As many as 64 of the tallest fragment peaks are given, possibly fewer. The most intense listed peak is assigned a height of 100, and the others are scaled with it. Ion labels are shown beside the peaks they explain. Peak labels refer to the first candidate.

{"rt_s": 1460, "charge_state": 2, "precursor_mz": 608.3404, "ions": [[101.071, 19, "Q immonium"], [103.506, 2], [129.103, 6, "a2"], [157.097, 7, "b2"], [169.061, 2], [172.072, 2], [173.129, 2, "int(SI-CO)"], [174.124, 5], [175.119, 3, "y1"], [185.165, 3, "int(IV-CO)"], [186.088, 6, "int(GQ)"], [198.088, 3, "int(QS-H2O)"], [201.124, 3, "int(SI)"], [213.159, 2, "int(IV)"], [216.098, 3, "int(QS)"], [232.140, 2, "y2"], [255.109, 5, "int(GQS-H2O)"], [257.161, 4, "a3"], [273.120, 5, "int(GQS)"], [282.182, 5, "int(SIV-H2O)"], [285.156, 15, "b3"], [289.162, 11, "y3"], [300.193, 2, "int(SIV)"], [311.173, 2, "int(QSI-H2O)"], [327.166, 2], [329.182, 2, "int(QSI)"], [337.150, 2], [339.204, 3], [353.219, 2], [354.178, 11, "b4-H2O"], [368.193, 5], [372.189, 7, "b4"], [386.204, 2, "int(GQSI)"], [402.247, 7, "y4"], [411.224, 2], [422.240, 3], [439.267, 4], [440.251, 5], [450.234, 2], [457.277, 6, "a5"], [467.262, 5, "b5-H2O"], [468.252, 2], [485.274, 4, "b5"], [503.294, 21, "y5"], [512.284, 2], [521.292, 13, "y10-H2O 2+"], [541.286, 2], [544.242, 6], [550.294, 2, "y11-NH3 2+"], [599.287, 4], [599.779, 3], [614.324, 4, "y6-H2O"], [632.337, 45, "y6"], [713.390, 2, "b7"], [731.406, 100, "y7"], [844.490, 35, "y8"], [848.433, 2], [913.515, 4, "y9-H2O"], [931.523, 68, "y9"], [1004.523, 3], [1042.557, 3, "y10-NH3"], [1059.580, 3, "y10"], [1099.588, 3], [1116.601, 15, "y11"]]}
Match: VGQSIVETIGGR (secure, 99%)
Modified residues: none; Formula: C51H90N16O18; Intensity explained: 87%; Bonds covered: 11 of 11; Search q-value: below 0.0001; From protein: F420-non-reducing hydrogenase subunit alpha (vhuA, Q6LWL5); Species: Methanococcus maripaludis

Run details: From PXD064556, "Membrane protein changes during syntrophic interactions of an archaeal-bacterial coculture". The study covers Nitratidesulfovibrio vulgaris str. Hildenborough and Methanococcus maripaludis S2. Sample conditions: treatment: monoculture; material: whole cells; medium: CCMA medium, anaerobic, 37 °C; time: stationary phase. For digestion, trypsin was used. Instrument: Orbitrap Exploris 480, HCD.